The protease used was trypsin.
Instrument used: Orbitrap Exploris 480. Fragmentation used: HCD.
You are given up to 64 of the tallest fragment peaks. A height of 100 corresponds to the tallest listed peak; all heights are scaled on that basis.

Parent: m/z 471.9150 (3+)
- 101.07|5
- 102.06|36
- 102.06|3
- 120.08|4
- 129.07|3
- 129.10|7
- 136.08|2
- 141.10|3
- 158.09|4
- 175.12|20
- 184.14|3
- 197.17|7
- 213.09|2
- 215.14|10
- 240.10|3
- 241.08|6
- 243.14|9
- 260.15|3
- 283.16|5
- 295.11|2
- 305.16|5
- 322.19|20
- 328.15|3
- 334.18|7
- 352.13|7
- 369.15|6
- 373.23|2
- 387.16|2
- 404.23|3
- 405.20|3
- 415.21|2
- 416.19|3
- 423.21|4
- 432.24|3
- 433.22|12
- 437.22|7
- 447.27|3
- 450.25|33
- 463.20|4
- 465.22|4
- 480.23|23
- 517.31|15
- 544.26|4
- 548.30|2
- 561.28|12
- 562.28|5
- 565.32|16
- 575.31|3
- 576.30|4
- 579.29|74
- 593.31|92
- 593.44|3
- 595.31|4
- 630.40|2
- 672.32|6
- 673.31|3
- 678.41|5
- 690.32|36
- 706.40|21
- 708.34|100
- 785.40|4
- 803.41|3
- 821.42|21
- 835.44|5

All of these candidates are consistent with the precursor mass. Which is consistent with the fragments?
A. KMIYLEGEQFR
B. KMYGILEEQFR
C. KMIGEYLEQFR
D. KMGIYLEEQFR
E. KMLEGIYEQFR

Choice B (KMYGILEEQFR).

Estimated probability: 0.99
Assignments: [(175.12, "y(1)"), (322.19, "y(2)"), (450.25, "y(3)"), (579.29, "y(4)"), (708.34, "y(5)"), (821.42, "y(6)"), (260.15, "b(2)"), (423.21, "b(3)"), (480.23, "b(4)"), (593.31, "b(5)"), (706.40, "b(6)"), (835.44, "b(7)"), (158.09, "y(1)-NH3"), (305.16, "y(2)-NH3"), (432.24, "y(3)-H2O"), (433.22, "y(3)-NH3"), (561.28, "y(4)-H2O"), (690.32, "y(5)-H2O"), (803.41, "y(6)-H2O"), (405.20, "b(3)-H2O"), (463.20, "b(4)-NH3"), (575.31, "b(5)-H2O"), (565.32, "a(5)"), (678.41, "a(6)"), (215.14, "internal LE-CO"), (243.14, "internal LE"), (295.11, "internal MY"), (334.18, "internal YGI"), (352.13, "internal MYG"), (447.27, "internal YGIL"), (465.22, "internal MYGI"), (101.07, "Imm-Q"), (102.06, "Imm-E"), (120.08, "Imm-F"), (136.08, "Imm-Y")]